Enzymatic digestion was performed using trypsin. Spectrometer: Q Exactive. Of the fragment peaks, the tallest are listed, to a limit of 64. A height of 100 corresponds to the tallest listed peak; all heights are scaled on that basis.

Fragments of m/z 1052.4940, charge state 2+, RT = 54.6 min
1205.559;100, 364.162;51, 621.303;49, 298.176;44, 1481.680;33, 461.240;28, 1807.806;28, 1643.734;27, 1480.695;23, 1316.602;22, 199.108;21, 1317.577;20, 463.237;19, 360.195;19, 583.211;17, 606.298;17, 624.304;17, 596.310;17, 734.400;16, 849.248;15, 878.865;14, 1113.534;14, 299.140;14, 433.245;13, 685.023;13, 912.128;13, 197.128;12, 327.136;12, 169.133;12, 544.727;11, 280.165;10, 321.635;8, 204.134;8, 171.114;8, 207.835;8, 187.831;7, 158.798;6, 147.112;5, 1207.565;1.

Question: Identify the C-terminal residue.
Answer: K (lysine).

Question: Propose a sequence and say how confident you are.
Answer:
- TPVYYFQGGNNELGTVC[Carbamidomethyl]GK, probability 0.99

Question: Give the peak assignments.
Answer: 147.112: y1, 204.134: y2, 364.162: y3, 463.237: y4, 621.303: y6, 734.400: y7, 1205.559: y12, 1480.695: y14, 1643.734: y15, 199.108: b2, 298.176: b3, 461.240: b4, 624.304: b5, 1316.602: y13-NH3, 280.165: b3-H2O, 606.298: b5-H2O, 171.114: a2, 433.245: a4, 596.310: a5, 169.133: int PV-CO, 197.128: int PV, 299.140: int YY-CO, 327.136: int YY, 360.195: int PVY

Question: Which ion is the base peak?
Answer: mz=1205.559; ion=y12; description=the last 12 residues (GGNNELGTVCGK), charge 1+

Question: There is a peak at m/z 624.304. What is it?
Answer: Ion b5 is the peak at m/z 624.304: the first 5 residues (TPVYY), charge 1+.